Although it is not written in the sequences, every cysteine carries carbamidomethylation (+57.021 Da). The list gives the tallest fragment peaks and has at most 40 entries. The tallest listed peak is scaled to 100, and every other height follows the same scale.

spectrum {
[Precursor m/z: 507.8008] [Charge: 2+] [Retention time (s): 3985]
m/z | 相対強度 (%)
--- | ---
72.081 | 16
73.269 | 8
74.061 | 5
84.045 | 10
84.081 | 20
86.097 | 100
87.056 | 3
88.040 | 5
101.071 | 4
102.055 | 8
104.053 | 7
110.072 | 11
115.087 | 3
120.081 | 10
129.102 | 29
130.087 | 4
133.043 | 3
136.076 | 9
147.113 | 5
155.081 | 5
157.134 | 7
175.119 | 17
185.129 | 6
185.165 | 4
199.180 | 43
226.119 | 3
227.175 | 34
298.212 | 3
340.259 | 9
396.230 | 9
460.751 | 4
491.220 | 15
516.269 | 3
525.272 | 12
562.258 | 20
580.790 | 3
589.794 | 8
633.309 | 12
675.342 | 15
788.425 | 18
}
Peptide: IIILAGGSDR
Certainty: firm
Elemental formula: C44H79N13O14
Calculated mass: 1013.5869 Da
Precursor mass error: +0.1 ppm
Bond coverage: 5 of 9
Taxon: Nematostella vectensis
Observed mass: 1013.587 Da
Order taken from the database: G6-D9
Fragment matches:
86.10  L/I immonium
88.04  D immonium
157.13  internal LA-CO
175.12  y1
185.13  internal LA
199.18  a2
227.18  b2
298.21  internal ILA
340.26  b3
491.22  y5
562.26  y6
675.34  y7
788.43  y8

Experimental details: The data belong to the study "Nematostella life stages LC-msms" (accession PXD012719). Sample: Nematostella vectensis. The peptides result from digestion with trypsin. Instrument: Q Exactive (fragmentation by HCD).